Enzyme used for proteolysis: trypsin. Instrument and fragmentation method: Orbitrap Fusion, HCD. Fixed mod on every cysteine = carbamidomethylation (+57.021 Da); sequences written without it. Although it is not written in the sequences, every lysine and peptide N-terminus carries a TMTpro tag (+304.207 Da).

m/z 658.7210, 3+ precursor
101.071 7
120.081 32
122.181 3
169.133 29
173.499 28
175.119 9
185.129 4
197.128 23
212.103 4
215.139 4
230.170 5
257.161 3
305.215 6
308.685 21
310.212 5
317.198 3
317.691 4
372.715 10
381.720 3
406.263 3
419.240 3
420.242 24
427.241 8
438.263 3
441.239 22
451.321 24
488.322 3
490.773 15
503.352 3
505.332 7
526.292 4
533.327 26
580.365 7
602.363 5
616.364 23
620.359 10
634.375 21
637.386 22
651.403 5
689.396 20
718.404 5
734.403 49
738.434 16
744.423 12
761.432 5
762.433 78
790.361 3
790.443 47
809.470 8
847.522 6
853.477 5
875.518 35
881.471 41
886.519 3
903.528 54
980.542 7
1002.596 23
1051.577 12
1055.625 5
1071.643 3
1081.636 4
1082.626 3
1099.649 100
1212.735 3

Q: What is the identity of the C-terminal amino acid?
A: That is arginine (R).

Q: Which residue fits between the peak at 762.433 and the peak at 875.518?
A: Measured gap 113.085 versus residue mass 113.084: a match to leucine or isoleucine (L/I).

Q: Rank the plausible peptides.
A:
  DLTQLPVITSNTIVR [99%]

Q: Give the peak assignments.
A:
mz,ion
101.07,imm(Q)
169.13,int PV-CO
175.12,y1
197.13,int PV
215.14,int LT
257.16,y2-NH3
305.22,cleaved tag
310.21,int LPV
420.24,b1
488.32,y4
505.33,a2
533.33,b2
602.36,y5
616.36,b3-H2O
634.38,b3
689.40,y6
744.42,b4-H2O
762.43,b4
790.44,y7
847.52,a5
875.52,b5
903.53,y8
1002.60,y9
1071.64,b7
1081.64,y10-H2O
1082.63,y10-NH3
1099.65,y10
1212.74,y11
Likely co-fragmented peptide: TVDNFVALATGEK/3 at m/z 658.38, with y1 451.32, y2 580.37, b3 620.36, y3 637.39, b4 734.40, y4 738.43, y5 809.47, b5 881.47, b6 980.54, b7 1051.58